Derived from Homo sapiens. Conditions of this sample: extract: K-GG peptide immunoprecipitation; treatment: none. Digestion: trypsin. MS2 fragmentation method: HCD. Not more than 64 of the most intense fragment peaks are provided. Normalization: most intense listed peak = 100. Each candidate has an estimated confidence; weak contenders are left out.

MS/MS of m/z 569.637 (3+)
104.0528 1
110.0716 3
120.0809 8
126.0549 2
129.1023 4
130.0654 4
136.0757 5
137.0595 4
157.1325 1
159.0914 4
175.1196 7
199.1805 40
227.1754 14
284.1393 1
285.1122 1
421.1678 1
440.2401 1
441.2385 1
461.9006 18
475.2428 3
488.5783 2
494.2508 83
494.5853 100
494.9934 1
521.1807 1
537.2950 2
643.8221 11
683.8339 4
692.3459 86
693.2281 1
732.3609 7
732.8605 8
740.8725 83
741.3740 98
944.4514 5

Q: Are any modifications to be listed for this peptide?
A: No modifications to list.

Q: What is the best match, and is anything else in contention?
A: LLPPWRPWWWNR 90%

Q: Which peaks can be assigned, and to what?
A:
mz,ion
175.12,y1
475.24,y3
944.45,y6
643.82,y8(2+)
692.35,y9(2+)
461.90,y9(3+)
740.87,y10(2+)
494.25,y10(3+)
227.18,b2
683.83,y9-NH3(2+)
732.36,y10-NH3(2+)
199.18,a2
284.14,PW internal
440.24,PWR internal
537.30,PPWR internal
159.09,immonium W
494.59,y10(3+)+i
732.86,y10-NH3(2+)+i
741.37,y10(2+)+i